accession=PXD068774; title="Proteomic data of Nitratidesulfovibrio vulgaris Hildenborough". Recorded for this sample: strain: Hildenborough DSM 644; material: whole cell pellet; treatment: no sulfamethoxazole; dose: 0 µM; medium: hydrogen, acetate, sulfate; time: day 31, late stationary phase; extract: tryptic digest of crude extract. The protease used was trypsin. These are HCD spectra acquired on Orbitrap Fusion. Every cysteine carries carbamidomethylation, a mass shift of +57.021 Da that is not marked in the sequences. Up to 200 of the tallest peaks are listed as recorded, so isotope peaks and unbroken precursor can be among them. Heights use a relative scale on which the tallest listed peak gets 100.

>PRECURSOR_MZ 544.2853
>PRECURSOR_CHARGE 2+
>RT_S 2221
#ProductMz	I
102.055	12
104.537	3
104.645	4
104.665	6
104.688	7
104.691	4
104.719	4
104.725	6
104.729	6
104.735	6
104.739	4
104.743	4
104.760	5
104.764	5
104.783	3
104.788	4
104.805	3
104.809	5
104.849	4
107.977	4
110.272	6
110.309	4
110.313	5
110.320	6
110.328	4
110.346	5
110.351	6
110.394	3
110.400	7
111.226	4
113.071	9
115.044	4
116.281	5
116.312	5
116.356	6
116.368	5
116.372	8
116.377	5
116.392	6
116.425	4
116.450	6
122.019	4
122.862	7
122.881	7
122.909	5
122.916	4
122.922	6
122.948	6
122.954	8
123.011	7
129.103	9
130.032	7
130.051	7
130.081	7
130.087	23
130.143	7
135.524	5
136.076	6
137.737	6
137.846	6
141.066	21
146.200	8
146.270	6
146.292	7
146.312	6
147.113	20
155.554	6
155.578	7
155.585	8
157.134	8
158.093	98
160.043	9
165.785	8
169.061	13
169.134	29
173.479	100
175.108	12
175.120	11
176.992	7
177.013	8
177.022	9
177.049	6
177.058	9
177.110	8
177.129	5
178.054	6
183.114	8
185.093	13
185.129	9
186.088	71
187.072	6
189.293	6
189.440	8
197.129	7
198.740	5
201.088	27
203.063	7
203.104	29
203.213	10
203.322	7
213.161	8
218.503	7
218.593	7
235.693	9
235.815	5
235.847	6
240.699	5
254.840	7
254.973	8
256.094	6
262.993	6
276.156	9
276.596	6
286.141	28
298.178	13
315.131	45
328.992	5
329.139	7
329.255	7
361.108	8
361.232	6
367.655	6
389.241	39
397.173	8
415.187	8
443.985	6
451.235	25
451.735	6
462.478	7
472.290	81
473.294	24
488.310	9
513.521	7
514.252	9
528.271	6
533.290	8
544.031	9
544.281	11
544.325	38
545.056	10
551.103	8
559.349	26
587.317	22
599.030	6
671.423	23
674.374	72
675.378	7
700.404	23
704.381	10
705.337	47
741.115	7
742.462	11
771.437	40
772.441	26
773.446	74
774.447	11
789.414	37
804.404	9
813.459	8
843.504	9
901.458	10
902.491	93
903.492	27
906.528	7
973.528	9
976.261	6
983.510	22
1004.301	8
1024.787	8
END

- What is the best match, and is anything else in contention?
  #1 NAEVDAVLEK (prob. 0.99)

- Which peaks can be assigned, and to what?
  102.055 imm. E | 129.103 y1-H2O | 130.087 y1-NH3 | 147.113 y1 | 158.093 a2 | 169.061 b2-NH3 | 186.088 b2 | 276.156 y2 | 286.141 int. VDA | 315.131 b3 | 389.241 y3 | 397.173 b4-NH3 | 415.187 int. AEVD | 488.310 y4 | 559.349 y5 | 674.374 y6 | 675.378 y6 M+1 | 773.446 y7 | 774.447 y7 M+1 | 902.491 y8 | 903.492 y8 M+1 | 973.528 y9
Probable co-eluting peptide: TTIAIDPVTR (2+), giving 175.120 y1 | 203.104 b2 | 472.290 y4 | 587.317 y5 | 700.404 y6 | 771.437 y7